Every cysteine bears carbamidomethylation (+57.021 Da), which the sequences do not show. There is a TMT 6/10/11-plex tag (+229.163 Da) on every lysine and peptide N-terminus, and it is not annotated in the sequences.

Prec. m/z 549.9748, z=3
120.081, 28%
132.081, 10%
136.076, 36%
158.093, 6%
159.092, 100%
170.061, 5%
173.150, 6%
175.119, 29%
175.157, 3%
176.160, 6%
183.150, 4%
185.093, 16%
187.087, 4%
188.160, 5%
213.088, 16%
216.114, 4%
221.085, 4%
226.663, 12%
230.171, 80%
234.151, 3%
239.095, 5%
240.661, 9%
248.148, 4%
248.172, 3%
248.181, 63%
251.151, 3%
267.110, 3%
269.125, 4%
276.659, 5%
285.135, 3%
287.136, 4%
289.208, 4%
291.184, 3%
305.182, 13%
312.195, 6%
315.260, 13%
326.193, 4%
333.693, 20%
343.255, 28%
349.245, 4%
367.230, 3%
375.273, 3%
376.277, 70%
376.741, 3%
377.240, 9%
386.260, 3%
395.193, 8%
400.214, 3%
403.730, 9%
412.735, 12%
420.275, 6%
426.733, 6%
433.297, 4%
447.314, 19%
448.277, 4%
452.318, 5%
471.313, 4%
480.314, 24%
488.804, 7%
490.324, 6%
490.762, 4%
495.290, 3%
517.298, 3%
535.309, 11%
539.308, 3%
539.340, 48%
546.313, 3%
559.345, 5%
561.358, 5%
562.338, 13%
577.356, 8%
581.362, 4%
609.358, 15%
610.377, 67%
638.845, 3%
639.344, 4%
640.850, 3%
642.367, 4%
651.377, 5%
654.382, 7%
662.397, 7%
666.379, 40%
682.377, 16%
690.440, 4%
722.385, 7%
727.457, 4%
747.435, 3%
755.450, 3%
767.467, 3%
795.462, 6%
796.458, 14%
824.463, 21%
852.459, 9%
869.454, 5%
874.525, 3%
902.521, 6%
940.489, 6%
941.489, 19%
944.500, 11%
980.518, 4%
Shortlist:
1) IHEGWWAYK (99%)
Modifications: only the fixed ones
Chemical formula: C75[13C]8H116N16[15N]2O17
Monoisotopic mass: 1646.8975 Da
Mass error: +3.1 ppm
Explained intensity: 52%
Bonds covered: 8 of 8
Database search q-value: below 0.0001
Measured neutral mass: 1646.903 Da
Residues the ladder does not order: none
Fragment ions:
m/z 136.076: imm. Y
m/z 159.092: imm. W
m/z 230.171: whole tag
m/z 240.661: b2++
m/z 267.110: HE internal
m/z 305.182: b3++
m/z 315.260: a1
m/z 333.693: b4++
m/z 343.255: b1
m/z 376.277: y1
m/z 426.733: b5++
m/z 452.318: a2
m/z 480.314: b2
m/z 539.340: y2
m/z 581.362: a3
m/z 609.358: b3
m/z 610.377: y3
m/z 666.379: b4
m/z 796.458: y4
m/z 824.463: precursor++
m/z 852.459: b5

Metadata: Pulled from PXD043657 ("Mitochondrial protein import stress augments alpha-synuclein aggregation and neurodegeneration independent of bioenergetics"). The sample originates from Mus musculus. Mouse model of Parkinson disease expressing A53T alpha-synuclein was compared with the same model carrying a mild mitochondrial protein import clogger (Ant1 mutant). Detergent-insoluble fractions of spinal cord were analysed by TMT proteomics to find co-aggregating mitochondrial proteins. Sample conditions: material: spinal cord, Triton X-100 insoluble fraction; extract: 0.5% Triton X-100 insoluble fraction. Protease: trypsin. MS used: Orbitrap Fusion Lumos.